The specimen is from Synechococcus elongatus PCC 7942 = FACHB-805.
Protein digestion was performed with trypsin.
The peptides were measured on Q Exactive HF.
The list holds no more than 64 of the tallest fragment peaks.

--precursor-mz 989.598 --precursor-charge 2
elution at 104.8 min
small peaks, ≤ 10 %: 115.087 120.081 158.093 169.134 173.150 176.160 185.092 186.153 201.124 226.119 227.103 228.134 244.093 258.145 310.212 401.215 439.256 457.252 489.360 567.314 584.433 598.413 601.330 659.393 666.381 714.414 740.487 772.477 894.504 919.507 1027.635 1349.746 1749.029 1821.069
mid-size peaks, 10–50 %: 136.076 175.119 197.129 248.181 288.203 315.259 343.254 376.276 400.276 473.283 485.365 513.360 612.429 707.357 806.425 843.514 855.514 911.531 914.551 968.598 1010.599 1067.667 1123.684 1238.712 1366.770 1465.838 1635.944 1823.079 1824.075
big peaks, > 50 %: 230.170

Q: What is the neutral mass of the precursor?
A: Evaluating 2 × (m/z − 1.00728) gives 1977.181 Da.

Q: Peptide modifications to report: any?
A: Yes (a TMT 6/10/11-plex tag on the N-terminus).

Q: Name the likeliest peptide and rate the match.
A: {"(+229.16)-IGLVQDLVPVLEQVAR": 0.99}

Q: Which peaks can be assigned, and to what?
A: 175.119 [y1], 473.283 [y4], 911.531 [y8], 1010.599 [y9], 1123.684 [y10], 1238.712 [y11], 1366.770 [y12], 1465.838 [y13], 1635.944 [y15], 343.254 [b1], 400.276 [b2], 513.360 [b3], 612.429 [b4], 740.487 [b5], 855.514 [b6], 968.598 [b7], 1067.667 [b8], 158.093 [y1-NH3], 894.504 [y8-NH3], 1349.746 [y12-NH3], 315.259 [a1], 485.365 [a3], 584.433 [a4], 169.134 [internal VP-CO], 197.129 [internal VP], 228.134 [internal VQ], 244.093 [internal QD], 310.212 [internal LVP], 439.256 [internal PVLE], 567.314 [internal PVLEQ], 666.381 [internal PVLEQV], 230.170 [tag ion]
Probable second peptide in the scan: (+229.16)-SFENVLVGISSPPGPQALIDIPTDIR (3+, m/z 988.88): 288.203 [y2], 601.330 [y5], 707.357 [b4], 714.414 [y6], 806.425 [b5], 919.507 [b6]